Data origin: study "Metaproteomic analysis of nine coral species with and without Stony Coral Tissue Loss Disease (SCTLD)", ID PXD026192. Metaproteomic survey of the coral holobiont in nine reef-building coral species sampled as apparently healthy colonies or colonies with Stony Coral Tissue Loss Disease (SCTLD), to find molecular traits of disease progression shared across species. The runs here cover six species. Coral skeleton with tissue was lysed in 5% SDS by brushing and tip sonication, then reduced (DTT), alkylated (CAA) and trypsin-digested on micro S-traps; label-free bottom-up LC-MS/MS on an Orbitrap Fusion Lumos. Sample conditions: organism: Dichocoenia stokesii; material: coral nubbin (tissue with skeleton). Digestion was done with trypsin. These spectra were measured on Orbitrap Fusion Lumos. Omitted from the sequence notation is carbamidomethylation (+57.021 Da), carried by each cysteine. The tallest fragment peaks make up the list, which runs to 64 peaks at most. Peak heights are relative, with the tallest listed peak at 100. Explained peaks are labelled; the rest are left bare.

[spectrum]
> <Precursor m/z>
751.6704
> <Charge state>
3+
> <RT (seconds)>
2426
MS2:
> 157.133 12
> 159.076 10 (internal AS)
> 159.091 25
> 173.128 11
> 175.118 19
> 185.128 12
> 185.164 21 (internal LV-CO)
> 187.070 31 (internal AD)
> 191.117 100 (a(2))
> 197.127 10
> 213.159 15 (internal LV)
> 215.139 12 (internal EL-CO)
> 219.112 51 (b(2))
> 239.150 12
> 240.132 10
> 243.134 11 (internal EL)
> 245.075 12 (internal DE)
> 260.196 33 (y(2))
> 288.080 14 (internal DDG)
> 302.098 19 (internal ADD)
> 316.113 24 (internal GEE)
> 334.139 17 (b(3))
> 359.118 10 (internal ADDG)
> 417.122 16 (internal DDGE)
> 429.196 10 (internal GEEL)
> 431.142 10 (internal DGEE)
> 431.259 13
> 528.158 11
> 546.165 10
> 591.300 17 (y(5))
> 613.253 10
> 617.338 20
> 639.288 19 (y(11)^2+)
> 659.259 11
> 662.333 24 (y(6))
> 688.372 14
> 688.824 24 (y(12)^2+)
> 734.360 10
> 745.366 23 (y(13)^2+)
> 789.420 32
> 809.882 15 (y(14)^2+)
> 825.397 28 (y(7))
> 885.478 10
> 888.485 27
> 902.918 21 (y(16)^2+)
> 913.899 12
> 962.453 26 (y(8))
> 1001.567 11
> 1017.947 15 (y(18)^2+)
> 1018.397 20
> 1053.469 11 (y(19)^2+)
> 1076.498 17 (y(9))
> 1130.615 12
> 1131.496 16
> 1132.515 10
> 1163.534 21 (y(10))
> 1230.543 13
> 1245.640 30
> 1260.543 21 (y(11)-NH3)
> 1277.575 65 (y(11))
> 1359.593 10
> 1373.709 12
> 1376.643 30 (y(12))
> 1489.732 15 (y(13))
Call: FADDGEELVNSNHYASDEIK, 0.99
Modifications: none
Monoisotopic mass: 2251.9869 Da
Explained intensity: 65%
Bonds covered: 15 of 19
Observed mass: 2251.989 Da
Order not shown by the fragments: G5-E6, S16-E18, I19-K20